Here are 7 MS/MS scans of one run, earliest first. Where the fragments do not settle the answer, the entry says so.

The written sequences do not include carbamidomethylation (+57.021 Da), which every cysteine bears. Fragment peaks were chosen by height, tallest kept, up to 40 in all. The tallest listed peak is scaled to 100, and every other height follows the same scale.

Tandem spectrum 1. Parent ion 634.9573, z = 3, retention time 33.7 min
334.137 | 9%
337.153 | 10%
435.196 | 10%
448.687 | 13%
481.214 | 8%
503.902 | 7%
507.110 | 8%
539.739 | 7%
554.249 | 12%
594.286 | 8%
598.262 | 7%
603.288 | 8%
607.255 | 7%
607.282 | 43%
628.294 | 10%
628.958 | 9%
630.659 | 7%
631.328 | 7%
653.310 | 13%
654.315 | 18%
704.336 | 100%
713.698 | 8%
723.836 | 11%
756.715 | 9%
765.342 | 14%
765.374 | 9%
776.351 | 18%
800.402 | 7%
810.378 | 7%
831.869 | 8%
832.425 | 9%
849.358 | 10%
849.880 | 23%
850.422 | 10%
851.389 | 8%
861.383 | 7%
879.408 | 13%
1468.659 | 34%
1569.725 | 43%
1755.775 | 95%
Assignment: FGETYTEQDKPPGYDR - confident
Error: +3.6 ppm
Explained intensity: 62%
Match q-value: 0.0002
Observed mass: 1901.850 Da
What each peak is: 334.137 -> b_3; 435.196 -> b_4; 598.262 -> b_5; 607.282 -> y_5; 628.958 -> precursor-H2O³⁺; 653.310 -> y_11²⁺; 704.336 -> y_6; 776.351 -> y_13-H2O²⁺; 832.425 -> y_7; 849.880 -> y_14²⁺; 1468.659 -> y_12; 1569.725 -> y_13; 1755.775 -> y_15

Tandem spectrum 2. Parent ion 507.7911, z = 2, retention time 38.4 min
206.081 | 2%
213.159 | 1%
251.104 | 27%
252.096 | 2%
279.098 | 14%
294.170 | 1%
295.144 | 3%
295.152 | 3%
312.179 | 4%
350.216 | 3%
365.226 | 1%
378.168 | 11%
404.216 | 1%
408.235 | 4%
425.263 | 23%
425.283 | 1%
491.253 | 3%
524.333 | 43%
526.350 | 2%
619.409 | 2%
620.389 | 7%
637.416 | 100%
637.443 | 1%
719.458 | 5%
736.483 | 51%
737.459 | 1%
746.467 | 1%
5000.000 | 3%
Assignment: DYVLVIHR - confident
Error: +1.8 ppm
Explained intensity: 93%
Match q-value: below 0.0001
Observed mass: 1013.568 Da
What each peak is: 213.159 -> internal VL; 251.104 -> a_2; 279.098 -> b_2; 294.170 -> y_2-H2O; 295.152 -> y_2-NH3; 312.179 -> y_2; 378.168 -> b_3; 408.235 -> y_3-NH3; 425.263 -> y_3; 491.253 -> b_4; 524.333 -> y_4; 620.389 -> y_5-NH3; 637.416 -> y_5; 719.458 -> y_6-NH3; 736.483 -> y_6

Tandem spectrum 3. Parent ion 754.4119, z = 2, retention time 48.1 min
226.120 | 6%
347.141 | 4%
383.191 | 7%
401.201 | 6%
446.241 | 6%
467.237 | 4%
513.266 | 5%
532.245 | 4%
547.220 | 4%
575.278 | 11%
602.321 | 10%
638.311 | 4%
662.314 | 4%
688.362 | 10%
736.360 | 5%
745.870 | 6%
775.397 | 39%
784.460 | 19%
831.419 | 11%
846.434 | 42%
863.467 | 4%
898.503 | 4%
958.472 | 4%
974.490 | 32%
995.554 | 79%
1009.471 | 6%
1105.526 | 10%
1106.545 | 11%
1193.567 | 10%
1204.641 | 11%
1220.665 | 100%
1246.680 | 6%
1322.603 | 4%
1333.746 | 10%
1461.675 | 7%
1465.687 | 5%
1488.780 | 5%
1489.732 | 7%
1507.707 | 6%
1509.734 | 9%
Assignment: SSIPQPNPGEIQIK - probable
Error: +3.3 ppm
Explained intensity: 44%
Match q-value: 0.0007
Observed mass: 1506.809 Da
What each peak is: 226.120 -> internal PQ; 513.266 -> b_5; 602.321 -> y_11-NH3²⁺; 784.460 -> y_7; 898.503 -> y_8; 995.554 -> y_9; 1220.665 -> y_11; 1333.746 -> y_12
Probably mixed in: ALESMQASLEAEAR, 2+, precursor 753.37. Ions: 401.201 -> b_4; 532.245 -> b_5; 575.278 -> y_5; 688.362 -> y_6; 775.397 -> y_7; 846.434 -> y_8; 974.490 -> y_9; 1105.526 -> y_10

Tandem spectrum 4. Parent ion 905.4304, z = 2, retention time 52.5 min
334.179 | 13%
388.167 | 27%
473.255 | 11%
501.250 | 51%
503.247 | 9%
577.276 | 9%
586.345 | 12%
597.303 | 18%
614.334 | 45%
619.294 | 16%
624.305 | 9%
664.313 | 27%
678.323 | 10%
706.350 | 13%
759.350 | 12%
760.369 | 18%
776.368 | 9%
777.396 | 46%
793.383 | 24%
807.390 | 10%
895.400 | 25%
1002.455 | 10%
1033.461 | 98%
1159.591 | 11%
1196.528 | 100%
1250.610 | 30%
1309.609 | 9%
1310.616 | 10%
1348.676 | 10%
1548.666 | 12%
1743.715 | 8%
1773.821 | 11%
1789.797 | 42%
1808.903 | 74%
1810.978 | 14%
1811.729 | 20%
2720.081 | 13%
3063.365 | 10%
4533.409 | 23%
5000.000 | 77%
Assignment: LCNLIYPEETMQGNK - probable
Error: +1.4 ppm
Explained intensity: 46%
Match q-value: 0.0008
Observed mass: 1808.846 Da
What each peak is: 388.167 -> b_3; 473.255 -> a_4; 501.250 -> b_4; 503.247 -> internal IYPE; 577.276 -> y_5; 597.303 -> b_5-NH3; 614.334 -> b_5; 678.323 -> y_6; 760.369 -> b_6-NH3; 777.396 -> b_6; 1033.461 -> y_9; 1196.528 -> y_10; 1309.609 -> y_11; 1310.616 -> y_11+i

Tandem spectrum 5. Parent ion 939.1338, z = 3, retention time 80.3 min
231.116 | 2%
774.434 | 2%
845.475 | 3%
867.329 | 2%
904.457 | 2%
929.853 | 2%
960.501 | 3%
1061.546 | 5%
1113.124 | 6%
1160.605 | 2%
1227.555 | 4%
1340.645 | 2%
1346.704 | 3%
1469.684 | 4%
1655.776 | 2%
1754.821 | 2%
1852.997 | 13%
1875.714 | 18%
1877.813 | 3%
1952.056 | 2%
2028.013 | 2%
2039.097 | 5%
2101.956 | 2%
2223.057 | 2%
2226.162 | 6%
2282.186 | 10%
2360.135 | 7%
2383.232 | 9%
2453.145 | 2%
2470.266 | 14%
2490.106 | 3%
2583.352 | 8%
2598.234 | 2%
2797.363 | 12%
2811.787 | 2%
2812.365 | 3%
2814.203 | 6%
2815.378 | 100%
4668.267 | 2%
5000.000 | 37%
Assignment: ENIVHNCVFNIEWVTDAAEKEVAK - probable
Error: +5.3 ppm
Explained intensity: 45%
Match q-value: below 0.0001
Observed mass: 2814.380 Da
What each peak is: 774.434 -> y_7; 845.475 -> y_8; 960.501 -> y_9; 1061.546 -> y_10; 1160.605 -> y_11; 1227.555 -> b_10; 1340.645 -> b_11; 1346.704 -> y_12; 1469.684 -> b_12; 1655.776 -> b_13; 1754.821 -> b_14; 2223.057 -> y_19; 2360.135 -> y_20; 2598.234 -> b_22; 2815.378 -> precursor

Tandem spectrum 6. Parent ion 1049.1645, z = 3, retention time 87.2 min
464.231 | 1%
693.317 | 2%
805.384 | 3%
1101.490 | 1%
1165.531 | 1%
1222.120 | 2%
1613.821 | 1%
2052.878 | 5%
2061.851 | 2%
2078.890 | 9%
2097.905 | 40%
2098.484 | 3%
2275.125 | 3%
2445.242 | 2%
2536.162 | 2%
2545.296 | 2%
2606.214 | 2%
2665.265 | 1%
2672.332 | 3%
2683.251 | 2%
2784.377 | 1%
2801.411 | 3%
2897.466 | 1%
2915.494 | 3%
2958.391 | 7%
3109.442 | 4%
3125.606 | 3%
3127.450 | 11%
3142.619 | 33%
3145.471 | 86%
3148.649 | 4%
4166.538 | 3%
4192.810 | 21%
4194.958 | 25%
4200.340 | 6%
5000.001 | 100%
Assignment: STPGHHDQEIVWILCNDVTHLNDWMK - possible
Observed mass: 3144.472 Da
What each peak is: 464.231 -> y_3; 1613.821 -> b_14; 3145.471 -> precursor

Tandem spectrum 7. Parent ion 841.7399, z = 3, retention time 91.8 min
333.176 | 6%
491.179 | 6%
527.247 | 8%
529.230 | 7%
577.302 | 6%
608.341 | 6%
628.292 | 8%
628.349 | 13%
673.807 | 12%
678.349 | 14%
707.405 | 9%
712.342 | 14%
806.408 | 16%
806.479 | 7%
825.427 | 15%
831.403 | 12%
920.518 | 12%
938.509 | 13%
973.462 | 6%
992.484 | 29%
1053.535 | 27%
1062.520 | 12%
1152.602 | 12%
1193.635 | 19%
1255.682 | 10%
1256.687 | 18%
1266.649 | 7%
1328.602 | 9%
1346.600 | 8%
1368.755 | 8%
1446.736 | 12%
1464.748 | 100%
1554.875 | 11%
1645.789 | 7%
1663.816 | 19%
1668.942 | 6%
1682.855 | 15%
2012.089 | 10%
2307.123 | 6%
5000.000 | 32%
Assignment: NTALSLHMTDFDLAWETMIGEK - possible
Observed mass: 2522.198 Da
What each peak is: 333.176 -> y_3; 577.302 -> y_5; 673.807 -> b_12²⁺; 678.349 -> y_6; 1328.602 -> b_12-H2O; 1346.600 -> b_12
Probably mixed in: DTPTNVDLLNEFFR, 2+, precursor 840.92. Ions: 628.292 -> b_6; 712.342 -> y_5; 825.427 -> y_6; 938.509 -> y_7; 1053.535 -> y_8; 1152.602 -> y_9; 1266.649 -> y_10; 1464.748 -> y_12

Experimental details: Sampled organism(s): Adineta vaga. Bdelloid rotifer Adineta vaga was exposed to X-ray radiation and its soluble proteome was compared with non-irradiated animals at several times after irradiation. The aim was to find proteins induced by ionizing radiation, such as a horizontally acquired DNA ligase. Experimental condition: material: whole animal soluble protein extract. Digestion protease: trypsin. Instrument: timsTOF Pro.